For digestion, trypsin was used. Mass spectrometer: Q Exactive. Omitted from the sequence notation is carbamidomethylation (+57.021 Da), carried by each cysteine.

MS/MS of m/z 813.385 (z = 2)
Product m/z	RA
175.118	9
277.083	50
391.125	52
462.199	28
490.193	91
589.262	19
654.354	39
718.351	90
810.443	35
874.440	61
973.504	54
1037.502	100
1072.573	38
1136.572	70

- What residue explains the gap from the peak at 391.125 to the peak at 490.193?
  The separation is 99.068, consistent with valine (V) at residue mass 99.068.

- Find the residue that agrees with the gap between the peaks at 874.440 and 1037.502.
  gap=163.062; residue=tyrosine (Y); residue mass=163.063

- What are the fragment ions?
  y1 = 175.118; b2 = 277.083; b3 = 391.125; a4 = 462.199; b4 = 490.193; b5 = 589.262; y6-CH4SO = 654.354; y6 = 718.351; y8-CH4SO = 810.443; y8 = 874.440; y9-CH4SO = 973.504; y9 = 1037.502; y10-CH4SO = 1072.573; y10 = 1136.572

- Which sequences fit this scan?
  1) M(+15.99)ENVVYGVPEM(+15.99)IGR [very strong, 99%]